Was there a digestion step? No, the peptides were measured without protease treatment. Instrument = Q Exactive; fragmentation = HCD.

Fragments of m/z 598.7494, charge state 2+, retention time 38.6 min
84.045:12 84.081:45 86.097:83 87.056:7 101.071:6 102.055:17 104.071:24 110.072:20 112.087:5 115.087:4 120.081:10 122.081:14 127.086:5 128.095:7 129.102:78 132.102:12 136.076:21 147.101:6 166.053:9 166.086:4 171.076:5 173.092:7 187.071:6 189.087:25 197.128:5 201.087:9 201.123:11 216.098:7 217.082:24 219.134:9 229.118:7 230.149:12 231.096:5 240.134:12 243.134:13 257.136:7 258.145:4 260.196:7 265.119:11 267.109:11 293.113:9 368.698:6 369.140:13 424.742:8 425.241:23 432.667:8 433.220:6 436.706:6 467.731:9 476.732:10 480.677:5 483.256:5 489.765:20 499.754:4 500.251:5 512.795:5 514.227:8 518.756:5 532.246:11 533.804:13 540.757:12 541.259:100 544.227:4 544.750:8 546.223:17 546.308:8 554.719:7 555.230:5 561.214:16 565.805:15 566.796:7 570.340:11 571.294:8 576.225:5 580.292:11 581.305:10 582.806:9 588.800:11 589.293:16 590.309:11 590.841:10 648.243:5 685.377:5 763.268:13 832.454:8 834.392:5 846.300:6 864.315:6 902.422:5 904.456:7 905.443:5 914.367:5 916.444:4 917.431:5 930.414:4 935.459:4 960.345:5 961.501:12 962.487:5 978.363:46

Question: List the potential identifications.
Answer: HEFM(ox)SDTNLS
P(correct): 0.99
Other possibilities: none found

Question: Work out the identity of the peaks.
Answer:
84.05 immonium E-18
86.10 immonium L/I
87.06 immonium N
102.06 immonium E
110.07 immonium H
120.08 immonium F
201.12 y2-18
219.13 y2
267.11 b2
432.67 b7^2
480.68 b8-18^2
546.22 b9^2
561.21 b4
648.24 b5
763.27 b6
846.30 b7-18
864.32 b7
914.37 b8-64
960.35 b8-18
978.36 b8

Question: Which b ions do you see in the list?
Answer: b2, b4, b5, b6, b7, b8 and b9.

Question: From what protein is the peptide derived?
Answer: Dedicator of cytokinesis protein 2 (DOCK2, Q92608), residues 1727 to 1736.

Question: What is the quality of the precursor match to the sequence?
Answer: +2.2 ppm, based on a calculated m/z of 598.7481.

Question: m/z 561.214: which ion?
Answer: m/z 561.214 is due to b4, that is, the first 4 residues (HEFM), charge 1+.